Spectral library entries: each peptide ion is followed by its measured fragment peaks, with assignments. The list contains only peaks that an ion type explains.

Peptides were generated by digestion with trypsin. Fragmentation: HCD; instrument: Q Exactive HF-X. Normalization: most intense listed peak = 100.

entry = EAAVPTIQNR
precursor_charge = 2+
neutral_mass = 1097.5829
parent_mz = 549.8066
mz,INTENSITY,assignment
102.057,2,a1
143.120,5,int(AV-28)
171.115,2,int(AV)
173.094,5,a2
175.121,7,y1
183.079,3,b2-18
187.147,5,int(TI-28)
201.090,14,b2
215.142,2,int(TI)
254.116,10,b3-18
272.128,35,b3
343.202,7,a4
364.711,17,y6^2
371.196,3,b4
417.221,2,y3
530.310,6,y4
631.361,5,y5
710.399,3,y6-18
711.389,4,y6-17
728.414,100,y6
827.482,5,y7
898.523,4,y8
$$$$
Probability: 99%

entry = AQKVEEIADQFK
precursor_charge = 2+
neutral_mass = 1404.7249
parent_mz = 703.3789
mz,INTENSITY,assignment
101.072,7,imm Q
120.083,8,imm F
129.104,100,y1-18
130.088,8,y1-17
147.115,26,y1
183.079,26,b2-17
200.106,61,b2
201.127,5,int(VE-28)
229.120,7,int(VE)
294.185,16,y2
311.175,7,b3-17
328.202,15,b3
357.220,5,int(KVE)
404.236,7,y3-18
405.218,19,y3-17
409.261,10,b4-18
422.245,14,y3
427.273,39,b4
443.219,41,int(EEIA)
537.274,14,y4
556.313,12,b5
603.830,55,y10^2
608.311,23,y5
658.858,5,y11-18^2
659.349,9,y11-17^2
694.869,9,precursor-17^2
721.397,16,y6
798.452,5,b7
850.441,19,y7
961.473,6,y8-18
979.485,61,y8
984.511,5,b9
1078.554,61,y9
1206.652,29,y10
$$$$
Probability: 99%

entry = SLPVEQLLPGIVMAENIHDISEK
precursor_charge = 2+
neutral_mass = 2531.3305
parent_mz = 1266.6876
mz,INTENSITY,assignment
169.136,9,int(PV-28)
183.151,6,int(LP-28)
197.131,11,int(PV)
199.183,10,int(LL-28)
211.147,6,int(LP)
227.178,9,int(LL)
298.180,8,b3
326.175,30,int(PVE)
363.191,10,y3
371.196,10,int(EQL)
379.238,10,b4-18
454.234,39,int(PVEQ)
508.283,15,b5-18
526.297,6,b5
567.320,37,int(PVEQL)
591.305,8,y5
636.343,30,b6-18
654.352,14,b6
680.406,32,int(PVEQLL)
728.367,12,y6
739.446,7,a7
749.429,58,b7-18
767.440,35,b7
826.930,6,y15^2
852.526,6,a8
862.514,19,b8-18
880.524,14,b8
955.500,9,y8
1155.571,7,y10
1166.635,8,y21^2
1257.667,7,precursor-18^2
1286.615,8,y11
1385.691,13,y12
1386.684,14,y12 isotope
1555.792,7,y14
1634.830,5,y15-18
1635.825,6,y15-17
1652.849,100,y15
1765.948,12,y16
$$$$
Probability: 99%

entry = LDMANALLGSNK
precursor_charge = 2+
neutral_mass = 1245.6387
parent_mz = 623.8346
mz,INTENSITY,assignment
104.054,90,imm M
129.104,37,y1-18
145.063,18,int(GS)
147.114,15,y1
171.115,21,int(LG)
175.093,16,int(MA-28)
201.126,55,a2
203.087,15,int(MA)
229.121,100,b2
240.137,15,int(LGS-18)
244.132,14,y2-17
257.128,15,int(ANA)
258.148,72,int(LGS)
261.159,20,y2
299.175,15,int(NAL)
348.191,24,y3
360.163,34,b3
405.214,91,y4
501.268,17,y5-17
518.299,80,y5
528.216,16,b5-17
545.247,19,b5
631.385,61,y6
702.422,55,y7
816.466,88,y8
887.505,77,y9
1018.545,50,y10
1133.575,39,y11
$$$$
Probability: 99%

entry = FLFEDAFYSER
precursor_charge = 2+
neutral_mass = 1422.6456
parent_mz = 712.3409
mz,INTENSITY,assignment
120.082,99,imm F
136.077,8,imm Y
175.121,13,y1
233.168,100,a2
261.163,52,b2
391.198,9,y3
392.150,9,int(FED)
408.235,6,b3
554.264,15,y4
701.331,20,y5
772.371,27,y6
887.400,42,y7
1016.445,38,y8
1163.514,76,y9
$$$$
Probability: 99%